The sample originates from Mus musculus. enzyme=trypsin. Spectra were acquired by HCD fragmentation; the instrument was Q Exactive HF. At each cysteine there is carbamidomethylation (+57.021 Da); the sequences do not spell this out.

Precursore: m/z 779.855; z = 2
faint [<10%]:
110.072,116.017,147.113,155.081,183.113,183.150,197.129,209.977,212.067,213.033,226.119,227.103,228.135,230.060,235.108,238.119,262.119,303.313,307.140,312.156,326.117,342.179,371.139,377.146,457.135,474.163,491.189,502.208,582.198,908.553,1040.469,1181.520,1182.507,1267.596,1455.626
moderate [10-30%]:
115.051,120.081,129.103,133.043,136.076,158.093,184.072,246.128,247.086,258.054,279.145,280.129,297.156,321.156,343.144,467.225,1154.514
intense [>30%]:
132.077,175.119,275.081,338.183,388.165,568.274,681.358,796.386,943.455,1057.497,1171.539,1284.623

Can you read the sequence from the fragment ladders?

Precursor m/z = 779.855, charge = 2+, neutral mass = 1557.695 Da.

y-ion series, C-terminus onward, starting at 19.018 (water plus a proton):
y1 175.119: +156.101 = R
y2 338.183: +163.064 = Y
y3 467.225: +129.042 = E
y4 568.274: +101.049 = T
y5 681.358: +113.084 = L/I
y6 796.386: +115.028 = D
y7 943.455: +147.069 = F
y8 1057.497: +114.042 = N
y9 1171.539: +114.042 = N
y10 1284.623: +113.084 = L/I
Last y ion to MH+: 274.08 = a gap that could be C(+57.02) + N

b ions: N-terminus first, starting mass one proton (1.007):
b2 275.081: +274.074 = a gap that could be C(+57.02) + N
b3 388.165: +113.084 = L/I
b4 502.208: +114.043 = N

That gives {274.074}LNNFDLTEYR; these steps do not settle the rest. Any L could be I.

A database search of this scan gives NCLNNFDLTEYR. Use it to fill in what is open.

274.074: NC[+57.0215], 274.074 by calculation
Total: 1557.688 Da calculated, 1557.695 Da from the precursor.

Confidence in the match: confident, 99%
Ion assignments: F immonium at 120.081, C(cam) immonium at 133.043, Y immonium at 136.076, y1-NH3 at 158.093, y1 at 175.119, LN internal at 228.135, a2 at 247.086, b2-NH3 at 258.054, NF internal at 262.119, b2 at 275.081, y2-NH3 at 321.156, y2 at 338.183, LNN internal at 342.179, b3-NH3 at 371.139, NFD internal at 377.146, b3 at 388.165, y3 at 467.225, NNFD internal at 491.189, b4 at 502.208, y4 at 568.274, y5 at 681.358, y6 at 796.386, y7 at 943.455, y8-NH3 at 1040.469, y8 at 1057.497, y9-NH3 at 1154.514, y9 at 1171.539, y10-NH3 at 1267.596, y10 at 1284.623